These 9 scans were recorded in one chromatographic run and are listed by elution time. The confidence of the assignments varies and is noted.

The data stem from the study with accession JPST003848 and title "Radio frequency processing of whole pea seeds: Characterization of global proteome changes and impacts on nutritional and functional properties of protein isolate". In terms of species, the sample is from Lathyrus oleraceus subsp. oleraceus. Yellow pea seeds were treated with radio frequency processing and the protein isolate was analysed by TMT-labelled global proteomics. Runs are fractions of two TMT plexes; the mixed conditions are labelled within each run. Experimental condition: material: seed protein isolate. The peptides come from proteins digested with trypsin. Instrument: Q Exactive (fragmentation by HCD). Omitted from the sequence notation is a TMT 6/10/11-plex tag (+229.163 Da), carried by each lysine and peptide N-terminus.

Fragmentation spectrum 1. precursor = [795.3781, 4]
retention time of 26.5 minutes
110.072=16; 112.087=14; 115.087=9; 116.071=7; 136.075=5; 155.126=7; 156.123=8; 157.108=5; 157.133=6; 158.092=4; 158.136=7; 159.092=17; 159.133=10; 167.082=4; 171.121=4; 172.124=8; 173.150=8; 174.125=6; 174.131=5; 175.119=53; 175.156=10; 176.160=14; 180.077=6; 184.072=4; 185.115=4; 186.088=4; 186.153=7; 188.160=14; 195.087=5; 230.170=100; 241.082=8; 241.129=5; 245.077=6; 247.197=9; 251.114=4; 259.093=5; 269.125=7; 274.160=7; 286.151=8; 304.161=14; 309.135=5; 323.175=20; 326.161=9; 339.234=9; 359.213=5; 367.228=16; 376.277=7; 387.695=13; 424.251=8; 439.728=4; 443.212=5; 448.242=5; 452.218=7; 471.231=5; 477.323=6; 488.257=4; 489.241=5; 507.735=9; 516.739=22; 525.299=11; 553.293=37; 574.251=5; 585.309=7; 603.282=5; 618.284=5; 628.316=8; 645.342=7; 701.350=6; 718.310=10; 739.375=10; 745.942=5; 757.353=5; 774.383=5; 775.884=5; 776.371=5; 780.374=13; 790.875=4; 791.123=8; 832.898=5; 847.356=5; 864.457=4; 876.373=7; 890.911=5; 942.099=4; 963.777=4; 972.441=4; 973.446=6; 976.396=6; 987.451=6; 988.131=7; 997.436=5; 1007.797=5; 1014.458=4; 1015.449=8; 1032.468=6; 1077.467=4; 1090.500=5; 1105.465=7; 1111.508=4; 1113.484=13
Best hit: no peptide assigned

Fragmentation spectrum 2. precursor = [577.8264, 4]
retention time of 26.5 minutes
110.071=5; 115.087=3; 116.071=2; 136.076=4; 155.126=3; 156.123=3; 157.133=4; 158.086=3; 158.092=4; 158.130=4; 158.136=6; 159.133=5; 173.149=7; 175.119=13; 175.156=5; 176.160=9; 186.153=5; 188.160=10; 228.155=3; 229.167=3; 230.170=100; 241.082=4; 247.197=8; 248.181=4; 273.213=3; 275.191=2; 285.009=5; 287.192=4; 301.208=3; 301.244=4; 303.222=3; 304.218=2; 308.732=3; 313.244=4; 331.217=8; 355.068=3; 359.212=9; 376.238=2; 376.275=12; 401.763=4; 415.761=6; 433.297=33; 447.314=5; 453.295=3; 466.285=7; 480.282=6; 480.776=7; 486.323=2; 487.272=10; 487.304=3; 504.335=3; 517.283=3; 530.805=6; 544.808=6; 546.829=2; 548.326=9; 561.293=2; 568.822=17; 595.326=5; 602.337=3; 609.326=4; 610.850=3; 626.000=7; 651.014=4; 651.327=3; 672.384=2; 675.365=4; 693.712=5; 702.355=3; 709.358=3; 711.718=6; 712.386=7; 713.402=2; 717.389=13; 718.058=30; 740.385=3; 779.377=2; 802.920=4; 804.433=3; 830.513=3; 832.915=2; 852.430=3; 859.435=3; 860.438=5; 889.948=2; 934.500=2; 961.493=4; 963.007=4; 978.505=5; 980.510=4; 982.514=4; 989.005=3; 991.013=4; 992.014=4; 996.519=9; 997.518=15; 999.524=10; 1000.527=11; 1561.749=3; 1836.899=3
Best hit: GKGEEEEGEKDGK (0.99)
Precursor error: +1.5 ppm
Share of listed intensity explained: 32%
Explained peaks: {"tag ion": 230.170, "b1": 287.192, "y1": 376.275, "b4^2+": 415.761, "y2": 433.297, "y4^2+": 453.295, "b5^2+": 480.282, "b6^2+": 544.808, "y3": 548.326, "y7-NH3^2+": 602.337, "b7^2+": 609.326, "y7^2+": 610.850, "b11^3+": 626.000, "y8^2+": 675.365, "b9^2+": 702.355, "b4": 830.513, "y11^2+": 832.915}

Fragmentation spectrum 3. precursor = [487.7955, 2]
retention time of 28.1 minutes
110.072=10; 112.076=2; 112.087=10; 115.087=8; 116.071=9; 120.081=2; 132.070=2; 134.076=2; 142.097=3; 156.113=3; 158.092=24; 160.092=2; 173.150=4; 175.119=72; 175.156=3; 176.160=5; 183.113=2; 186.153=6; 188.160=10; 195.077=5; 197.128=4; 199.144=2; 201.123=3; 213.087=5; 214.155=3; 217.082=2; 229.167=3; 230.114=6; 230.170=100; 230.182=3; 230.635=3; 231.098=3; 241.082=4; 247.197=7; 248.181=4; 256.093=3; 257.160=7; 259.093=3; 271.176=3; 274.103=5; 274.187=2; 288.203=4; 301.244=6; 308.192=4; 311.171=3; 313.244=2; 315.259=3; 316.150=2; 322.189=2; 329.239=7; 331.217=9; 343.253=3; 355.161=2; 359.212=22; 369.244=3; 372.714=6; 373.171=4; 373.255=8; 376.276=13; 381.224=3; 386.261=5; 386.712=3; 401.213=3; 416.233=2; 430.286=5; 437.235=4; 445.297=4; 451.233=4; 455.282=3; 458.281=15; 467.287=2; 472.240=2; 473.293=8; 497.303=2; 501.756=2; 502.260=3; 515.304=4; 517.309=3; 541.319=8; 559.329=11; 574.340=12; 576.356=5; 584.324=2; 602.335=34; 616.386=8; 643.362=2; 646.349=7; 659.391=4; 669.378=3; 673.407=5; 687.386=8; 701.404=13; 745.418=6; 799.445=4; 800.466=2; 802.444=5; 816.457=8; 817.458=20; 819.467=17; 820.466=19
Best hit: VGSEVVR (0.70)
Explained peaks: {"immonium R-NH3": 112.087, "y1-NH3": 158.092, "y1": 175.119, "tag ion": 230.170, "int(GSE-H2O)": 256.093, "y2-NH3": 257.160, "int(GSE)": 274.103, "y2": 274.187, "a1": 301.244, "int(SEV)": 316.150, "b1": 329.239, "int(GSEV)": 373.171, "y3": 373.255, "b2": 386.261, "a3": 445.297, "b3-H2O": 455.282, "b3": 473.293, "a4": 574.340, "b4-H2O": 584.324, "b4": 602.335, "y6": 646.349, "a5": 673.407, "b5": 701.404, "b6": 800.466}

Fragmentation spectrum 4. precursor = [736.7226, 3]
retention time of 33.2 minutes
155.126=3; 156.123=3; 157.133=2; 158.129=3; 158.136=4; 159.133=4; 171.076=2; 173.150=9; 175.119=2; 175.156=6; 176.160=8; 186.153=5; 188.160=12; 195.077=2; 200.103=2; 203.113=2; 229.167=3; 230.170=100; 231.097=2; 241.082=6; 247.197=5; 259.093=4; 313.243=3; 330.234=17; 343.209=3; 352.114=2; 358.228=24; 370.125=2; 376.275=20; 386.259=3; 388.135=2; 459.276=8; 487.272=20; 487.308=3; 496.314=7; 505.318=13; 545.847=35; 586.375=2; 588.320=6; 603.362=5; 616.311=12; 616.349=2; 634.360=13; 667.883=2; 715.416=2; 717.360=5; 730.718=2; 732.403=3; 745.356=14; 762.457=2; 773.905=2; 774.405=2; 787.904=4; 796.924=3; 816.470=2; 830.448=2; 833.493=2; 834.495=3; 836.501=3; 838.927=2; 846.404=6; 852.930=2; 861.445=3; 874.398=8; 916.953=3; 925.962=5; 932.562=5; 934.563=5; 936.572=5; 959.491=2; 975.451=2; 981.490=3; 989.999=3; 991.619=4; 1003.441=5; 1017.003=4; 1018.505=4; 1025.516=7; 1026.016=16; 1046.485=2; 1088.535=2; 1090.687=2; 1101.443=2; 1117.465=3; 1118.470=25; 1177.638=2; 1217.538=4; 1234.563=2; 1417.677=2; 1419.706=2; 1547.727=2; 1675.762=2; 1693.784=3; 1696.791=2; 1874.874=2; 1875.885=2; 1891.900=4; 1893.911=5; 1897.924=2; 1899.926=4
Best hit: QEEEEEDVKEEK (0.99)
Precursor error: +2.1 ppm
Share of listed intensity explained: 67%
Explained peaks: {"tag ion": 230.170, "int(EE-CO)": 231.097, "int(EE-H2O)": 241.082, "int(EE)": 259.093, "a1": 330.234, "b1": 358.228, "int(EEE-H2O)": 370.125, "y1": 376.275, "int(EEE)": 388.135, "a2": 459.276, "b2": 487.272, "y2-H2O": 487.308, "y4^2+": 496.314, "y2": 505.318, "y5^2+": 545.847, "int(VKE)": 586.375, "a3": 588.320, "y6^2+": 603.362, "b3": 616.311, "y3-H2O": 616.349, "y3": 634.360, "y7^2+": 667.883, "int(VKEE)": 715.416, "a4": 717.360, "prec-H2O^3+": 730.718, "y8^2+": 732.403, "b4": 745.356, "b9^2+": 787.904, "y9^2+": 796.924, "a5": 846.404, "y10-NH3^2+": 852.930, "y10^2+": 861.445, "b5": 874.398, "y11^2+": 925.962, "a6": 975.451, "y4": 991.619, "b6": 1003.441, "y5": 1090.687, "b7-NH3": 1101.443, "b7": 1118.470, "b8": 1217.538}

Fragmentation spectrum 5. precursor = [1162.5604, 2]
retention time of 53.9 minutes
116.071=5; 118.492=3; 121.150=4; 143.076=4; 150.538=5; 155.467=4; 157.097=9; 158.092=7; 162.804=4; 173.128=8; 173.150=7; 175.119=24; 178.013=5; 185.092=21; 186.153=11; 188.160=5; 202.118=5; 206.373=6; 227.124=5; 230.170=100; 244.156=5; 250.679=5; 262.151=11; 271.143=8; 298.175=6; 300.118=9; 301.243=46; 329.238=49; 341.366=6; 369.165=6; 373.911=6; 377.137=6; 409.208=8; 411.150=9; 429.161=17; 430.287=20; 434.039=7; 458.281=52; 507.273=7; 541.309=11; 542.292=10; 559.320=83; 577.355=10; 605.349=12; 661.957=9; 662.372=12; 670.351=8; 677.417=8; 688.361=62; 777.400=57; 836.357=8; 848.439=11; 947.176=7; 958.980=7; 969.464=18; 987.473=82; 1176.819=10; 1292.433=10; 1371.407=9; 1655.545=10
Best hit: VEFGDATTTADPSDEPSISR (0.99)
Precursor error: +1.9 ppm
Share of listed intensity explained: 76%
Explained peaks: {"int(PS-CO)": 157.097, "y1-NH3": 158.092, "y1": 175.119, "int(PS)": 185.092, "tag ion": 230.170, "y2": 262.151, "int(PSI)": 298.175, "int(DPS)": 300.118, "a1": 301.243, "b1": 329.238, "int(PSDE)": 429.161, "a2": 430.287, "b2": 458.281, "y5-H2O": 541.309, "y5-NH3": 542.292, "y5": 559.320, "a3": 577.355, "b3": 605.349, "b4": 662.372, "y6-H2O": 670.351, "y6": 688.361, "b5": 777.400, "b6": 848.439, "y9-H2O": 969.464, "y9": 987.473}

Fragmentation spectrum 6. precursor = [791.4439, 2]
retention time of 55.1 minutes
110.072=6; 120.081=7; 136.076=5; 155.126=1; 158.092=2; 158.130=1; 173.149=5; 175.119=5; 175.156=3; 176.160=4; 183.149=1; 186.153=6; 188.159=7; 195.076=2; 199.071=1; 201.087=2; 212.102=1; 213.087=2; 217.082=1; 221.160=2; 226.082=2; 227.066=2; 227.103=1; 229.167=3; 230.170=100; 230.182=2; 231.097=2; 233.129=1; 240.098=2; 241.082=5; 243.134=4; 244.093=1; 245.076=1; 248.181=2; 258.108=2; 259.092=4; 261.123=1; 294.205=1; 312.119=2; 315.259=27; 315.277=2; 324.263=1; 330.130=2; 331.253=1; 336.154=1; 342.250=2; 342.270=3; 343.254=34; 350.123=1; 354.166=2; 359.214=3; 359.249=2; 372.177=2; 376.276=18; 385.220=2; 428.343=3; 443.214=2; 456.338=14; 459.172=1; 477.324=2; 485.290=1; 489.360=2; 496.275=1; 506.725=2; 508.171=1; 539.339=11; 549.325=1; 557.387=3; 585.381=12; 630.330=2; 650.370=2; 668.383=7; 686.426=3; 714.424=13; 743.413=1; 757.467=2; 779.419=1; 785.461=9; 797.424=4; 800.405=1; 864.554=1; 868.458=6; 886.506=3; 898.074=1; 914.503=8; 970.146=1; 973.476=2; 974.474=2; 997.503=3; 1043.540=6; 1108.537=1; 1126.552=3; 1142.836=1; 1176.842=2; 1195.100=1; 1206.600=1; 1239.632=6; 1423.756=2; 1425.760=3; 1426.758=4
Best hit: ILEEAEEYK (0.95)
Precursor error: +1.8 ppm
Share of listed intensity explained: 72%
Explained peaks: {"immonium Y": 136.076, "int(EA)": 201.087, "tag ion": 230.170, "int(EE-CO)": 231.097, "int(EE-H2O)": 241.082, "int(LE)": 243.134, "int(EE)": 259.092, "int(EEA-H2O)": 312.119, "a1": 315.259, "int(EEA)": 330.130, "b1": 343.254, "int(LEE-H2O)": 354.166, "y1-NH3": 359.249, "int(LEE)": 372.177, "y1": 376.276, "a2": 428.343, "int(LEEA)": 443.214, "b2": 456.338, "int(EEAE)": 459.172, "y2": 539.339, "a3": 557.387, "b3": 585.381, "y3-H2O": 650.370, "y3": 668.383, "a4": 686.426, "b4": 714.424, "a5": 757.467, "y4-H2O": 779.419, "b5": 785.461, "y4": 797.424, "y5": 868.458, "a6": 886.506, "b6": 914.503, "y6": 997.503, "b7": 1043.540, "y7-H2O": 1108.537, "y7": 1126.552, "b8": 1206.600, "y8": 1239.632}

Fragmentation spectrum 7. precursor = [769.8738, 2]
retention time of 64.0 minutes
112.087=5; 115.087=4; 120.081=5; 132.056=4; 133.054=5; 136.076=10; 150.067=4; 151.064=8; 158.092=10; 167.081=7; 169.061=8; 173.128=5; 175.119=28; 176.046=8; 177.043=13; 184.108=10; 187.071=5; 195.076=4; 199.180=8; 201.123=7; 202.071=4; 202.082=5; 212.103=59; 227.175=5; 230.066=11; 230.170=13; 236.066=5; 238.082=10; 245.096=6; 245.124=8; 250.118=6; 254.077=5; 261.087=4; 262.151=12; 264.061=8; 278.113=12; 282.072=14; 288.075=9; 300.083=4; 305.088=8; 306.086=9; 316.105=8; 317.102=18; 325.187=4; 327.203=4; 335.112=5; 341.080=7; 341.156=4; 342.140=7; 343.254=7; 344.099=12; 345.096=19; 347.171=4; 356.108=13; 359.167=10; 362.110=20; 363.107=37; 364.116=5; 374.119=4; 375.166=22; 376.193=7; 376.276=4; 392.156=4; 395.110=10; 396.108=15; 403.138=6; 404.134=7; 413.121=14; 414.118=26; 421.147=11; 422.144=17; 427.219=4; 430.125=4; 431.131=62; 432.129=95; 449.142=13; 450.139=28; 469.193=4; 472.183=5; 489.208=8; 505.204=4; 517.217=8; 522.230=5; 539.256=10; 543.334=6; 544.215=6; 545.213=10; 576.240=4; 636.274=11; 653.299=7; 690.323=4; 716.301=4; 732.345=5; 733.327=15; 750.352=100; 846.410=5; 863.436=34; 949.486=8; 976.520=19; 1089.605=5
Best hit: no reliable match

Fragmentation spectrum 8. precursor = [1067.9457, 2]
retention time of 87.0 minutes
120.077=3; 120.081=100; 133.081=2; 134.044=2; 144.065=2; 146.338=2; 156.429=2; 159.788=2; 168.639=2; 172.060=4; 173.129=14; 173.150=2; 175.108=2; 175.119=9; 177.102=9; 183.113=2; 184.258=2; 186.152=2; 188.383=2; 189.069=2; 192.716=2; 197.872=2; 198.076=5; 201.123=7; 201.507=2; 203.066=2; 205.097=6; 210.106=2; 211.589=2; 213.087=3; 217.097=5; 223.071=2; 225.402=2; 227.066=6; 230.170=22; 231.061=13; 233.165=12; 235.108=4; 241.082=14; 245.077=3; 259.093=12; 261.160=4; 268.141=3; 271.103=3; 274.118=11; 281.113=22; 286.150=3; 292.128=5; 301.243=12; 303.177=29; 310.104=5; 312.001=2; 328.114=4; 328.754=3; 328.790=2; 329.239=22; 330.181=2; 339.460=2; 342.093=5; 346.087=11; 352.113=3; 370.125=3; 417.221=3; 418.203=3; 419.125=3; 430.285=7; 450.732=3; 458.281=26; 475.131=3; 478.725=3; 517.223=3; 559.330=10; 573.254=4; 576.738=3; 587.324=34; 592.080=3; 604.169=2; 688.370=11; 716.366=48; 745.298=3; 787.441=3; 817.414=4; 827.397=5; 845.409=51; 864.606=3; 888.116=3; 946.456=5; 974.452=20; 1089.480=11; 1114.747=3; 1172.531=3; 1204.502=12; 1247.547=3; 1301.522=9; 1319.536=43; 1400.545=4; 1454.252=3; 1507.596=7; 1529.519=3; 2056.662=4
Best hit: VEEEEEDDDMGFSLFD (0.99)
Precursor error: -0.3 ppm
Share of listed intensity explained: 77%
Explained peaks: {"immonium F": 120.081, "y1": 134.044, "int(SL-CO)": 173.129, "int(GF-CO)": 177.102, "int(SL-H2O)": 183.113, "int(MG)": 189.069, "int(SL)": 201.123, "int(DD-CO)": 203.066, "int(GF)": 205.097, "int(FS-H2O)": 217.097, "int(ED-H2O)": 227.066, "tag ion": 230.170, "int(DD)": 231.061, "int(LF-CO)": 233.165, "int(FS)": 235.108, "int(EE-H2O)": 241.082, "int(ED)": 245.077, "int(EE)": 259.093, "int(LF)": 261.160, "int(GFS-H2O)": 274.118, "y2": 281.113, "int(GFS)": 292.128, "a1": 301.243, "b1": 329.239, "int(DDD)": 346.087, "int(DDMG)": 419.125, "a2": 430.285, "b2": 458.281, "int(EDDD)": 475.131, "a3": 559.330, "b3": 587.324, "a4": 688.370, "b4": 716.366, "a5": 817.414, "b5-H2O": 827.397, "b5": 845.409, "a6": 946.456, "b6": 974.452, "b7": 1089.480, "b8": 1204.502, "b9-H2O": 1301.522, "b9": 1319.536, "b11": 1507.596}

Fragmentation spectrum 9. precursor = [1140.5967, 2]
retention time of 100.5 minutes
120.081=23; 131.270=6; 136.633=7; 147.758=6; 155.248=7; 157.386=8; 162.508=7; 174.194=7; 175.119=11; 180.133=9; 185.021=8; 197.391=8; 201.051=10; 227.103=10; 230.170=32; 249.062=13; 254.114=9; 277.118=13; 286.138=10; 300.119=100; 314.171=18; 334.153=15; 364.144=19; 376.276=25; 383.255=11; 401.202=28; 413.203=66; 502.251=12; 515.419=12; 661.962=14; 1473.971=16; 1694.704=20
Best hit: no confident match